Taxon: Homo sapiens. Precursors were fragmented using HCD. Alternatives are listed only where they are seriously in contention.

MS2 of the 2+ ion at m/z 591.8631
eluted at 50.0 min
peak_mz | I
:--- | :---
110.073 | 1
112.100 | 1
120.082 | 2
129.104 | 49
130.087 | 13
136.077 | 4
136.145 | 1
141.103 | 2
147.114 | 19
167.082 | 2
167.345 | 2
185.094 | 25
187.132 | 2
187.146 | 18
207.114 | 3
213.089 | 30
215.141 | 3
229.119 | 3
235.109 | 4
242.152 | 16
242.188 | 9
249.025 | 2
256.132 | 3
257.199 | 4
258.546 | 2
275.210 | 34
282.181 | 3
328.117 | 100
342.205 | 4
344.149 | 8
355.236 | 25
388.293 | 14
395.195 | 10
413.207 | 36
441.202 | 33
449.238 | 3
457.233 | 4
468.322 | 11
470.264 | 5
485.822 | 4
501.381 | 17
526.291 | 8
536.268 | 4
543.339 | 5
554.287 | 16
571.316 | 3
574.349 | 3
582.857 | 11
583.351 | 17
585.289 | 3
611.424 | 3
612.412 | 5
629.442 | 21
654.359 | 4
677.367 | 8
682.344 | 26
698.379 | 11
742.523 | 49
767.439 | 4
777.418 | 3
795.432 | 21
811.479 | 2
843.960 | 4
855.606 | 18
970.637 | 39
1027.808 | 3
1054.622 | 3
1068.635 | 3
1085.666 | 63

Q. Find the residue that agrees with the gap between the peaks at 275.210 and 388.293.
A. Gap 113.083: leucine or isoleucine (L/I), residue mass 113.084.

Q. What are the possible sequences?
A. PDDILQLLKK (0.99)

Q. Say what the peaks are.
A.
129.104: y1-H2O
130.087: y1-NH3
147.114: y1
185.094: a2
213.089: b2
229.119: DI internal
242.152: LQ internal
242.188: LK internal
257.199: y2-H2O
275.210: y2
328.117: b3
342.205: DIL internal
344.149: DDI internal
355.236: ILQ internal
388.293: y3
413.207: a4
441.202: b4
457.233: DDIL internal
468.322: ILQL internal
470.264: DILQ internal
485.822: y8++
501.381: y4
526.291: a5
543.339: y9++
554.287: b5
582.857: prec-H2O++
583.351: prec-NH3++
612.412: y5-NH3
629.442: y5
682.344: b6
742.523: y6
767.439: a7
777.418: b7-H2O
795.432: b7
855.606: y7
970.637: y8
1068.635: y9-NH3
1085.666: y9

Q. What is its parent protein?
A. Dipeptidase 2 (DPEP2, Q9H4A9), residues 296 to 305 (shared; other genes: 1).

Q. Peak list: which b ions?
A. b2, b3, b4, b5, b6 and b7.

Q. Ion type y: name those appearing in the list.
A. y1, y2, y3, y4, y5, y6, y7, y8 and y9.